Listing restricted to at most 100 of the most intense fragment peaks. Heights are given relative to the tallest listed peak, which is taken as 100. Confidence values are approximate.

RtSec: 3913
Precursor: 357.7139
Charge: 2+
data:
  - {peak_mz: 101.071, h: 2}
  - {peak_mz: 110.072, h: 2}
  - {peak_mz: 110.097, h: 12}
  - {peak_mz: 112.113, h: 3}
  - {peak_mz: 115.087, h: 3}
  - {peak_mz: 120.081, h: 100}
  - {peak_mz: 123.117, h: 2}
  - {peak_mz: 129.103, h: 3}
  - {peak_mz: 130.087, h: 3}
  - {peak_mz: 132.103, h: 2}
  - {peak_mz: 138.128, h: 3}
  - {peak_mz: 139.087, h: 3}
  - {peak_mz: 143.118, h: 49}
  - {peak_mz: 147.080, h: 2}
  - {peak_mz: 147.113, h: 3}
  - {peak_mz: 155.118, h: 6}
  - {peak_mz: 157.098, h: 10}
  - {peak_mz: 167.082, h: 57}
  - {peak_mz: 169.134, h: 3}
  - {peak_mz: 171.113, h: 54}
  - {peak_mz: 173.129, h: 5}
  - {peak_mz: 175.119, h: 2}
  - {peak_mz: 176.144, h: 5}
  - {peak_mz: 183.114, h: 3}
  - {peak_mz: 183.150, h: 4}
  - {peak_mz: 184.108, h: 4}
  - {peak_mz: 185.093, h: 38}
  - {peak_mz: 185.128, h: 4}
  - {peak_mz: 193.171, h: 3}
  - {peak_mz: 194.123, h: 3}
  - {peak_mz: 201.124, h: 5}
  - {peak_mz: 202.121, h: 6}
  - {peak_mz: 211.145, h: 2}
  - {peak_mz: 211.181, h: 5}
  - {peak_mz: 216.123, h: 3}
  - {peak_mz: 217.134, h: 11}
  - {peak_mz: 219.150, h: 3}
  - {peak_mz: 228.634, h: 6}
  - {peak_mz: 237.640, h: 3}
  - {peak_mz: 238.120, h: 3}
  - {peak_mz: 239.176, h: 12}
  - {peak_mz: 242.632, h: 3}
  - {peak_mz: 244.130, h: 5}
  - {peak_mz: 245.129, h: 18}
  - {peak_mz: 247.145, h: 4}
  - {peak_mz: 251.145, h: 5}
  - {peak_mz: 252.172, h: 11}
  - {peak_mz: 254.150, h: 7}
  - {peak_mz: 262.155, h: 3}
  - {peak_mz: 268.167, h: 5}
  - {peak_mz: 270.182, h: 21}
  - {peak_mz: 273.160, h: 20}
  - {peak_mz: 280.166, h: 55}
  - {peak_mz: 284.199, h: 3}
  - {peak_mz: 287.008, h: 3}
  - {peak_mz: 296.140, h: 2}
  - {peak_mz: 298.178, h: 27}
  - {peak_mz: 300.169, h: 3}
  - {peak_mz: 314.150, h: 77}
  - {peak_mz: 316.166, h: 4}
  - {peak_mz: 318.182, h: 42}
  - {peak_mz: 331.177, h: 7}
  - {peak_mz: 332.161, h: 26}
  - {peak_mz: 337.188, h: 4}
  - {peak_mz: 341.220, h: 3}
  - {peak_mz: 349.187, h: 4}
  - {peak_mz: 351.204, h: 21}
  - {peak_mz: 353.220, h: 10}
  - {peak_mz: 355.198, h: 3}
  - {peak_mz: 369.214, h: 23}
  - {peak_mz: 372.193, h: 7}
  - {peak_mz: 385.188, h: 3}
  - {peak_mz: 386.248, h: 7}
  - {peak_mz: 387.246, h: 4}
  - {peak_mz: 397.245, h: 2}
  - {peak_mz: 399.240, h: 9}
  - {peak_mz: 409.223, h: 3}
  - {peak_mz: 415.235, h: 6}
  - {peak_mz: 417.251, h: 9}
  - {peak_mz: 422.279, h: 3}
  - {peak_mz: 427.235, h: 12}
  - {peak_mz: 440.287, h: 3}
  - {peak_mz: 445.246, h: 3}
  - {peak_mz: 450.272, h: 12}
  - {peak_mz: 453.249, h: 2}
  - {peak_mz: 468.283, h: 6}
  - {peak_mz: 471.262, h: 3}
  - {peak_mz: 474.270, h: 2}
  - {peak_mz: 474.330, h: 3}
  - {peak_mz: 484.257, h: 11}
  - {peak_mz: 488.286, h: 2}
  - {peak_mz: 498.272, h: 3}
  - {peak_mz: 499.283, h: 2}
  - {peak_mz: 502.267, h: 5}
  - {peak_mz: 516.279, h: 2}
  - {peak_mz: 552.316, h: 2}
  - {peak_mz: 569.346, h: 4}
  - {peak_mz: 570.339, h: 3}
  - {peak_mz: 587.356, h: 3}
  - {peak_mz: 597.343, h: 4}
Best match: SPIVGNK
ID confidence: 70%
Ion assignments:
- 129.103: y(1)-H2O
- 130.087: y(1)-NH3
- 147.113: y(1)
- 157.098: a(2)
- 167.082: b(2)-H2O
- 185.093: b(2)
- 244.130: y(2)-NH3
- 270.182: a(3)
- 280.166: b(3)-H2O
- 298.178: b(3)
- 300.169: y(3)-H2O
- 318.182: y(3)
- 397.245: b(4)
- 417.251: y(4)

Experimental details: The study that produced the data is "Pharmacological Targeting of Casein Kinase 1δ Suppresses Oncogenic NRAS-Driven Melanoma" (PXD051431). The specimen is from Homo sapiens. Experimental condition: strain: SK-MEL-103; material: cells; treatment: bait: FLAG-S-NRAS Q61R; extract: tandem affinity purification (anti-FLAG then S-protein). The enzyme used for digestion was trypsin. The instrument was Q Exactive, and the fragmentation method was HCD.